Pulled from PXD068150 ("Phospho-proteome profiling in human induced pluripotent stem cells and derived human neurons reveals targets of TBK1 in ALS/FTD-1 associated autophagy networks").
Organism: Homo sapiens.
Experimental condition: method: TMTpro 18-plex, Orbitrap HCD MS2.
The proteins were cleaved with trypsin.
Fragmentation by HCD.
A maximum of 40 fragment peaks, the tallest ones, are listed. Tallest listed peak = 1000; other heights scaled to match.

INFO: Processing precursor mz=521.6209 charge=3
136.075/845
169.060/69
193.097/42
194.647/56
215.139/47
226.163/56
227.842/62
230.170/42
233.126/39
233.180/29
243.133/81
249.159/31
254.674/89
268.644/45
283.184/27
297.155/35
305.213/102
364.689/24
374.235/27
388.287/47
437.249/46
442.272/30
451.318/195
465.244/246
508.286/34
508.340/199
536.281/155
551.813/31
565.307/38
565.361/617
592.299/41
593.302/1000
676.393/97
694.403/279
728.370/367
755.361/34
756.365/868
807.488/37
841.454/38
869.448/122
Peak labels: 451.318 = y1, 226.163 = y1++, 508.340 = y2, 254.674 = y2++, 565.361 = y3, 283.184 = y3++, 694.403 = y4, 807.488 = y5, 465.244 = b1, 536.281 = b2, 593.302 = b3, 756.365 = b4, 869.448 = b5, 676.393 = y4-H2O, 437.249 = a1, 508.286 = a2, 565.307 = a3, 728.370 = a4, 841.454 = a5, 215.139 = int(LE-CO), 243.133 = int(LE), 136.075 = Imm-Y, 305.213 = tag ion
Best match: (tmtpro)-C(cam)AGYLEGGK(tmtpro)
Conf.: 99%
PTMs: a TMTpro tag on the N-terminus, carbamidomethylation on C1 and a TMTpro tag on K9 | Calculated mass: 1561.8420 Da | Backbone bonds with an ion: 8 of 8 | Protein match: Serine protease 1 (PRSS1, P00760) | Location: 185-193 | Organism: Bos taurus | Observed mass: 1561.841 Da | Peptide ends: one end was not made by the enzyme | Residues whose order the peaks leave open: none